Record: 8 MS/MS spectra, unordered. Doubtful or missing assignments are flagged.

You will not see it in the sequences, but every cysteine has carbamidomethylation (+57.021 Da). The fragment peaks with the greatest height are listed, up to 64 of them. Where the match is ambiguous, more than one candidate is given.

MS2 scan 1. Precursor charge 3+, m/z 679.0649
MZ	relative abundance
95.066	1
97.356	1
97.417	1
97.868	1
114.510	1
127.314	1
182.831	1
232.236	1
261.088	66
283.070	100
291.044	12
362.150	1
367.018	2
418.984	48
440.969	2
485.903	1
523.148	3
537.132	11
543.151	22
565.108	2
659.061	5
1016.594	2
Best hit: unassigned

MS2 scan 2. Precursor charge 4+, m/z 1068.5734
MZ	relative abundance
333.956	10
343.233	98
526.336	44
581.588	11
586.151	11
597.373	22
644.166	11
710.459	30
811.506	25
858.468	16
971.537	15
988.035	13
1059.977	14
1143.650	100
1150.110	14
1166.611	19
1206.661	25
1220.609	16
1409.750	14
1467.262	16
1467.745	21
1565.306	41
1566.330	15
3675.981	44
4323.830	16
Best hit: KQGVLALTFANPVDYDKILEDDRLSIVGLNDMQAGKPVK
Conf.: 0.60
Marked peaks: 343.23 = y3 | 526.34 = b5 | 597.37 = b6 | 710.46 = b7 | 811.51 = b8 | 1143.65 = b11

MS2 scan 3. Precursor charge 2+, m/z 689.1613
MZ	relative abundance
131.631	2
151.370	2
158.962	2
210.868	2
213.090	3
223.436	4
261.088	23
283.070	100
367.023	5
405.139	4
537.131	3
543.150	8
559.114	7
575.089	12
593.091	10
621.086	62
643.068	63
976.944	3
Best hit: unknown

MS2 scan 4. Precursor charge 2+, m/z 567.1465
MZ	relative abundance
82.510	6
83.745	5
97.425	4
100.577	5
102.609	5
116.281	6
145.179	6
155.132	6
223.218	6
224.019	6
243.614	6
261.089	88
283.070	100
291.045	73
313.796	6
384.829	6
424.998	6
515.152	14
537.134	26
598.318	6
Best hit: unassigned

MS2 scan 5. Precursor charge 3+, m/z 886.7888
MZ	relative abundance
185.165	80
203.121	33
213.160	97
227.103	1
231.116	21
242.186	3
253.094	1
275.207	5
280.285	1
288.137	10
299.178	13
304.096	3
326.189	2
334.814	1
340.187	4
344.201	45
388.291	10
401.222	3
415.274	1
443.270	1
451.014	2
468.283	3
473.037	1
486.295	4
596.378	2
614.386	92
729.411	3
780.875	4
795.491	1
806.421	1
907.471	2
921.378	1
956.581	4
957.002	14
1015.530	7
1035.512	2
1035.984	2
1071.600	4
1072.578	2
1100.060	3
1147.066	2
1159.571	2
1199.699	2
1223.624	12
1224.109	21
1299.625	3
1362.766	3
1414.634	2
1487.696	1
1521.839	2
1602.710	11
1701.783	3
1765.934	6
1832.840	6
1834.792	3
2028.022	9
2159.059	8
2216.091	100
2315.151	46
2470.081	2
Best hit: not identified

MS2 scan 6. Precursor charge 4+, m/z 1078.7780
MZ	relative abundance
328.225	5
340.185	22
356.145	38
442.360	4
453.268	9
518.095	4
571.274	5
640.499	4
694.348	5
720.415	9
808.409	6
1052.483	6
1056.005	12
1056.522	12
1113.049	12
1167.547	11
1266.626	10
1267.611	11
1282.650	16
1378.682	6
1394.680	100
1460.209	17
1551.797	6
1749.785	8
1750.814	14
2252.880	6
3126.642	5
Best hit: TLLFYNHYDVQPEEPLELWEDEPFSGTVKDNKVFGR
Conf.: 0.60
Marked peaks: 720.42 = y6 | 1551.80 = y14 | 1056.01 = y18^2 | 328.23 = b3 | 1167.55 = b9 | 1266.63 = b10 | 1394.68 = b11 | 1749.79 = b14 | 340.19 = int. EPL | 356.15 = int. PEE | 453.27 = int. PLEL

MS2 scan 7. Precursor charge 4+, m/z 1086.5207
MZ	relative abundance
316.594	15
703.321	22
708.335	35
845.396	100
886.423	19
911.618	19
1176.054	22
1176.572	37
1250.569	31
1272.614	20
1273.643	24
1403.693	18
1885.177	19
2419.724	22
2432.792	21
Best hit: TDSIMKGQGATAEDVEIVFGVSNQSFDIMSNLIHNGQFSR
Conf.: 0.60
Marked peaks: 708.34 = y6 | 845.40 = y7 | 1403.69 = y12 | 1176.05 = y21^2 | 703.32 = b14^2 | 1250.57 = b35^3 | 1272.61 = b13-H2O

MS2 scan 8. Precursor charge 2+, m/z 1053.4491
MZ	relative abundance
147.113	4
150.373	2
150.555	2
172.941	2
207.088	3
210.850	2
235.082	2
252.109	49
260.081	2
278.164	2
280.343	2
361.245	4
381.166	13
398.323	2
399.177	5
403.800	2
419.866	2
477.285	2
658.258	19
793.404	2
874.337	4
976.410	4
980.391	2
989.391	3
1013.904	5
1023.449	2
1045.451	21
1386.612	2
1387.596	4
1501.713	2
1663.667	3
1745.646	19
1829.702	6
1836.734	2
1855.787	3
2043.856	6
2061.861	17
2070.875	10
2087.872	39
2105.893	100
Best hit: no confident match

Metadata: The analysed material came from Nitrososphaera viennensis EN76. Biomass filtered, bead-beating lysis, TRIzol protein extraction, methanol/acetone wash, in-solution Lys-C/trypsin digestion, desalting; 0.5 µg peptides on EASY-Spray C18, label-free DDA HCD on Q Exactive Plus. Proteins were proteolysed with trypsin. Source instrument: Q Exactive Plus. Fragment m/z values are singly charged equivalents where a charge could be assigned, and as recorded otherwise.